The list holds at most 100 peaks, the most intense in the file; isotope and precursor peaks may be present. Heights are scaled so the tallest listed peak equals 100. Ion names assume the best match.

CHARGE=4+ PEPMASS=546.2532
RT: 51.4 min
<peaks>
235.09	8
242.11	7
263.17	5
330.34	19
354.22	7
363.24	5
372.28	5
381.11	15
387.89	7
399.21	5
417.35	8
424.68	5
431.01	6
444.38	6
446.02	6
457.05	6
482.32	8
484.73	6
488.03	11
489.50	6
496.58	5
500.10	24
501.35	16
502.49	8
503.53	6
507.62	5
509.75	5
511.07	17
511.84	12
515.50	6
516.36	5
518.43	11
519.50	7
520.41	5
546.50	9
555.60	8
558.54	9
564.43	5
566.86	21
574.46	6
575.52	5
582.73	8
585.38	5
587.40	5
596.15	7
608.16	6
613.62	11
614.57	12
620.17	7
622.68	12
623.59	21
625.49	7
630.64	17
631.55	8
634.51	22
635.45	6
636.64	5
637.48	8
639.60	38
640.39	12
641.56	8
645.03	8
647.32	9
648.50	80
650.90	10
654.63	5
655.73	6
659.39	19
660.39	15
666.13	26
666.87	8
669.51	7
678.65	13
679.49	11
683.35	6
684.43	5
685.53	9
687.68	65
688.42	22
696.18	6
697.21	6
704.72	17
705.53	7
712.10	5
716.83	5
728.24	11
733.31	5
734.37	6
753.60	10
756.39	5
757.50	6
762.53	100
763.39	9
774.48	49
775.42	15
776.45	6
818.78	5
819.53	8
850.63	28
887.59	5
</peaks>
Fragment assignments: 330.34 y5(2+), 381.11 y3-H2O or b7(2+), 399.21 y3, 566.86 b10(2+), 639.60 b11-H2O(2+), 647.32 y10(2+), 648.50 b11(2+), 659.39 y5, 704.72 b12(2+), 762.53 b13(2+), 774.48 y6, 775.42 y6+i, 887.59 y7
Potential peptides: {"GESKKDDEENYLDLFS[+27.9949]HK": "80%"}

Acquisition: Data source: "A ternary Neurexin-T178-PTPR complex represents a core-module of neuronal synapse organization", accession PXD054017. The study's record names Mus musculus and Rattus norvegicus. The sample: material: brain membrane fraction; treatment: affinity purification with anti-GBRG2; method: Orbitrap Elite, CID top10. Protease: trypsin. MS2 resolution: low (0.5 m/z tolerance).